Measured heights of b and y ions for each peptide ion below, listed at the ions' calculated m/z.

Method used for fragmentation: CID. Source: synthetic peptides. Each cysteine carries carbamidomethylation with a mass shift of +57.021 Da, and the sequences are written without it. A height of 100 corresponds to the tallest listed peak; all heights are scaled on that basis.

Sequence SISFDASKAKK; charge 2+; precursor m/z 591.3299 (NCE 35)
201.123 ... 8 [b2]
275.208 ... 3 [y2]
281.190 ... 1 [y5++]
288.155 ... 5 [b3]
346.245 ... 6 [y3]
374.222 ... 2 [y7++]
435.224 ... 1 [b4]
447.756 ... 7 [y8++]
454.230 ... 1 [b9++]
474.340 ... 3 [y4]
491.272 ... 100 [y9++]
518.277 ... 4 [b10++]
547.814 ... 5 [y10++]
550.251 ... 10 [b5]
561.372 ... 9 [y5]
621.288 ... 1 [b6]
632.409 ... 23 [y6]
708.320 ... 2 [b7]
747.436 ... 22 [y7]
836.415 ... 7 [b8]
894.504 ... 14 [y8]
907.452 ... 12 [b9]
981.536 ... 46 [y9]
1035.547 ... 29 [b10]

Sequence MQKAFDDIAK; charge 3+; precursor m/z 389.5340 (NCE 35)
147.113 ... 7 [y1]
166.121 ... 1 [y3++]
194.604 ... 1 [b3++]
218.150 ... 5 [y2]
223.634 ... 1 [y4++]
230.123 ... 1 [b4++]
260.106 ... 11 [b2]
281.148 ... 3 [y5++]
303.657 ... 6 [b5++]
331.234 ... 19 [y3]
361.171 ... 13 [b6++]
390.200 ... 1 [y7++]
418.684 ... 16 [b7++]
446.261 ... 21 [y4]
454.248 ... 49 [y8++]
459.238 ... 4 [b4]
518.277 ... 100 [y9++]
561.288 ... 17 [y5]
606.307 ... 2 [b5]
708.356 ... 5 [y6]
721.334 ... 1 [b6]
779.393 ... 9 [y7]
836.361 ... 2 [b7]
907.488 ... 1 [y8]
949.445 ... 1 [b8]

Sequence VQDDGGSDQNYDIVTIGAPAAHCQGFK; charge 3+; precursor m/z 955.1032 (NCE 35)
294.181 ... 1 [y2]
320.150 ... 1 [y5++]
343.161 ... 3 [b3]
351.203 ... 1 [y3]
388.679 ... 1 [y6++]
424.198 ... 1 [y7++]
458.188 ... 4 [b4]
479.261 ... 1 [y4]
508.243 ... 13 [y9++]
515.210 ... 1 [b5]
543.761 ... 5 [y10++]
572.231 ... 20 [b6]
572.272 ... 20 [y11++]
628.814 ... 5 [y12++]
639.292 ... 4 [y5]
659.263 ... 2 [b7]
679.338 ... 12 [y13++]
728.872 ... 11 [y14++]
774.290 ... 5 [b8]
776.351 ... 13 [y6]
785.414 ... 6 [y15++]
842.927 ... 10 [y16++]
847.388 ... 6 [y7]
902.349 ... 3 [b9]
918.425 ... 6 [y8]
924.459 ... 12 [y17++]
981.481 ... 13 [y18++]
1015.478 ... 33 [y9]
1016.392 ... 24 [b10]
1045.510 ... 15 [y19++]
1086.515 ... 5 [y10]
1103.023 ... 20 [y20++]
1113.009 ... 2 [b22++]
1143.536 ... 26 [y11]
1146.539 ... 25 [y21++]
1175.050 ... 6 [y22++]
1179.455 ... 4 [b11]
1203.561 ... 49 [y23++]
1256.620 ... 3 [y12]
1261.074 ... 21 [y24++]
1285.564 ... 1 [b25++]
1294.482 ... 6 [b12]
1318.588 ... 100 [y25++]
1357.668 ... 5 [y13]
1382.617 ... 1 [y26++]
1407.566 ... 4 [b13]
1456.737 ... 1 [y14]
1506.634 ... 4 [b14]
1569.821 ... 1 [y15]
1607.682 ... 1 [b15]
1684.848 ... 1 [y16]
1720.766 ... 2 [b16]
1777.787 ... 1 [b17]
1848.825 ... 1 [b18]

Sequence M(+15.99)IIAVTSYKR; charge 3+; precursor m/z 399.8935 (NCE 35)
152.111 ... 1 [y2++]
175.119 ... 1 [y1]
261.127 ... 8 [b2]
277.158 ... 2 [y4++]
303.214 ... 1 [y2]
327.682 ... 9 [y5++]
374.211 ... 4 [b3]
377.216 ... 9 [y6++]
412.735 ... 23 [y7++]
445.248 ... 2 [b4]
466.277 ... 1 [y3]
469.277 ... 100 [y8++]
512.281 ... 1 [b9++]
525.819 ... 13 [y9++]
544.316 ... 1 [b5]
553.309 ... 2 [y4]
645.364 ... 1 [b6]
654.357 ... 2 [y5]
753.425 ... 1 [y6]
824.462 ... 1 [y7]

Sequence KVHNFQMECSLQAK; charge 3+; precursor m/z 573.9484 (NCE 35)
173.608 ... 1 [y3++]
183.118 ... 1 [b3++]
218.150 ... 10 [y2]
228.171 ... 2 [b2]
230.150 ... 3 [y4++]
240.140 ... 1 [b4++]
273.666 ... 1 [y5++]
313.674 ... 7 [b5++]
346.208 ... 17 [y3]
353.681 ... 10 [y6++]
365.230 ... 19 [b3]
377.703 ... 45 [b6++]
418.203 ... 7 [y7++]
443.224 ... 44 [b7++]
459.293 ... 17 [y4]
479.272 ... 8 [b4]
483.723 ... 20 [y8++]
507.745 ... 61 [b8++]
546.325 ... 57 [y5]
547.752 ... 26 [y9++]
587.760 ... 15 [b9++]
621.286 ... 12 [y10++]
626.341 ... 16 [b5]
631.276 ... 13 [b10++]
678.308 ... 19 [y11++]
687.818 ... 13 [b11++]
706.355 ... 100 [y6]
746.837 ... 27 [y12++]
751.848 ... 29 [b12++]
754.399 ... 20 [b6]
787.366 ... 24 [b13++]
796.371 ... 12 [y13++]
835.398 ... 63 [y7]
885.440 ... 11 [b7]
966.438 ... 47 [y8]
1014.483 ... 6 [b8]
1094.497 ... 5 [y9]
1174.513 ... 1 [b9]
1241.565 ... 1 [y10]
1261.545 ... 1 [b10]
1355.608 ... 1 [y11]

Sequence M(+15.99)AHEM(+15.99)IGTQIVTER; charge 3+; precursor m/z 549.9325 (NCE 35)
175.119 ... 3 [y1]
203.108 ... 1 [y3++]
219.080 ... 1 [b2]
243.094 ... 1 [b4++]
252.642 ... 1 [y4++]
304.162 ... 6 [y2]
309.184 ... 3 [y5++]
316.612 ... 1 [b5++]
356.139 ... 2 [b3]
373.154 ... 7 [b6++]
373.214 ... 7 [y6++]
401.665 ... 6 [b7++]
405.209 ... 37 [y3]
423.738 ... 2 [y7++]
452.189 ... 18 [b8++]
452.248 ... 18 [y8++]
485.181 ... 2 [b4]
504.278 ... 100 [y4]
508.790 ... 2 [y9++]
516.218 ... 38 [b9++]
572.760 ... 80 [b10++]
582.308 ... 1 [y10++]
617.362 ... 32 [y5]
622.294 ... 30 [b11++]
632.217 ... 14 [b5]
646.829 ... 1 [y11++]
715.359 ... 1 [y12++]
737.339 ... 1 [b13++]
745.301 ... 16 [b6]
745.420 ... 16 [y6]
750.877 ... 10 [y13++]
802.322 ... 4 [b7]
846.468 ... 2 [y7]
903.370 ... 5 [b8]
903.489 ... 5 [y8]
1016.573 ... 1 [y9]
1031.428 ... 4 [b9]